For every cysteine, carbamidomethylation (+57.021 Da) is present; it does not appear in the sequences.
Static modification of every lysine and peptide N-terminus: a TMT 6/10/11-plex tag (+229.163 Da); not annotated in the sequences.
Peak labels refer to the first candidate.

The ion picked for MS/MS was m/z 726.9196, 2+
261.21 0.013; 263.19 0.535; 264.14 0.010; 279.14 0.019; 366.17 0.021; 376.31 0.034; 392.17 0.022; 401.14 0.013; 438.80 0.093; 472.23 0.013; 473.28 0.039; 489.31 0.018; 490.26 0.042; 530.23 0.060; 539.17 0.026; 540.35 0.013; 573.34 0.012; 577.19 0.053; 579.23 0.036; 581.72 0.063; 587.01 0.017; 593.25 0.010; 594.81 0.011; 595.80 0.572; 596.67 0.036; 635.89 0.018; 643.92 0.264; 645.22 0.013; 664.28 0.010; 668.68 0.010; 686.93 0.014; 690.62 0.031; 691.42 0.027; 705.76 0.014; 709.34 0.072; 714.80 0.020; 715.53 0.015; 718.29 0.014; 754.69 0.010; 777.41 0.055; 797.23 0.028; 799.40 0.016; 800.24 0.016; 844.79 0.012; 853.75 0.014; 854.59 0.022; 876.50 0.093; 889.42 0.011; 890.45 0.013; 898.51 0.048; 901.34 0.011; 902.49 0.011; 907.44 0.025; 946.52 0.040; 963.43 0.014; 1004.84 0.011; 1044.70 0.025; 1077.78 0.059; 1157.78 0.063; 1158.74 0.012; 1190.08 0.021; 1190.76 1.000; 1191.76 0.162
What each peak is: 263.19 -> y2 +PF; 376.31 -> y3 +I; 490.26 -> y4 +N; 577.19 -> y5 +S; 777.41 -> b5; 876.50 -> b6 +V; 1077.78 -> b8 +SN; 1190.76 -> b9 +I; 473.28 -> y4-NH3; 1191.76 -> b9 isotope
Best hit: LYSALVSNIPF
Reliability: high, 99%
Modifications: only the fixed ones; Chemical formula: C67[13C]4H110N13[15N]O18; Theoretical neutral mass: 1451.8227 Da; Matched intensity: 51%; Bonds covered: 5 of 10; Measured neutral mass: 1451.825 Da

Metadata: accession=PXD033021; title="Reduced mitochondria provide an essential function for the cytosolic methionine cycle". The sample under study is from Paratrimastix pyriformis. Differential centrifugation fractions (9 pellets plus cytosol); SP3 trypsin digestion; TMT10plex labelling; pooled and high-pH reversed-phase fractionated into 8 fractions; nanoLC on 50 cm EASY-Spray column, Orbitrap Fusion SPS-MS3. Sample details: material: cells; tmt channels: differential centrifugation subcellular fractions (LOPIT). enzyme=trypsin. Instrument: Orbitrap Fusion (fragmentation by CID). The fragment scans are low resolution (about ±0.5 m/z).